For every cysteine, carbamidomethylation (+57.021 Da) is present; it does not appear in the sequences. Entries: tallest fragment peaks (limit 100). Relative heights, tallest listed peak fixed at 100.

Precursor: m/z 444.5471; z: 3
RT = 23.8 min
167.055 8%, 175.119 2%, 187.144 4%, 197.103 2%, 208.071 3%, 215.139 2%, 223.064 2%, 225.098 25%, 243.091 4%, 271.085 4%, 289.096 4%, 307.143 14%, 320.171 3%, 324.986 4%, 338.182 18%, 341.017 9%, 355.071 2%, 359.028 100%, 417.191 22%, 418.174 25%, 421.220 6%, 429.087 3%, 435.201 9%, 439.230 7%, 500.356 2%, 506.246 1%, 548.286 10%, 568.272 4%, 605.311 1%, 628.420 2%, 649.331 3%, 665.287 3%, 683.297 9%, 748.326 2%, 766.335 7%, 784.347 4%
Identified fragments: 307.14 is y2, 435.20 is y3, 548.29 is y4, 649.33 is y5, 225.10 is b2, 338.18 is b3, 439.23 is b4, 568.27 is b5, 683.30 is b6, 784.35 is b7, 417.19 is y3-H2O, 418.17 is y3-NH3, 320.17 is b3-H2O, 421.22 is b4-H2O, 665.29 is b6-H2O, 766.34 is b7-H2O, 197.10 is a2, 187.14 is internal LT-CO, 215.14 is internal LT, 289.10 is internal QC
Match: SHLTEDTIQCK (confidence 0.99)
Modifications: only the fixed ones; Monoisotopic mass: 1330.6187 Da; Precursor mass error: +0.6 ppm; Explained intensity: 55%; Backbone bonds with an ion: 8 of 10; Species: Salmo salar; Observed mass: 1330.619 Da; Stretches of unproven order: S1-H2, C10-K11

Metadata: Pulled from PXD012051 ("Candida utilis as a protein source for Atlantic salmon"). Sample organism: Salmo salar. Sample details: material: blood plasma. Cleavage enzyme: trypsin. Acquired on Q Exactive.